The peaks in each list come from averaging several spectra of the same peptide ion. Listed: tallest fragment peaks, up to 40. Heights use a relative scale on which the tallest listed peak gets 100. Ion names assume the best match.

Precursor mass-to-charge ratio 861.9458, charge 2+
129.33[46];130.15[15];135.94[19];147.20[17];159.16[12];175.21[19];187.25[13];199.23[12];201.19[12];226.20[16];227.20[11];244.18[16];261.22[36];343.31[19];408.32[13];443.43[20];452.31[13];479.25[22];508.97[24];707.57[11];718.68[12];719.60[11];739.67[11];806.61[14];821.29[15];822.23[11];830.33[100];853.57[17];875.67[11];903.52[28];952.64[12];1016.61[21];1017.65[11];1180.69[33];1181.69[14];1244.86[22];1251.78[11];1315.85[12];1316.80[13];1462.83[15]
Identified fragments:
147.20	y1 +K
261.22	y2 +N
408.32	y3 +F
479.25	y4 +A
707.57	y6 +LD
343.31	b3 +RAD
903.52	b8
452.31	b8++
1016.61	b9 +L
1244.86	b11 +LD
1315.85	b12 +A
1462.83	b13 +F
244.18	y2-NH3
739.67	y13-H2O++
129.33	a1
508.97	b9++ or y9-H2O++
Match: RADM(ox)QATLLLDAFNK (confidence 99%)
Share of listed intensity explained: 43%; Cleavages seen: 7 of 14; Order not shown by the fragments: R1-D3, M4-L8, L10-D11

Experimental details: Origin (species): Zea mays. Fragmentation technique: HCD. Low-resolution MS/MS; allow 0.5 m/z on fragment masses.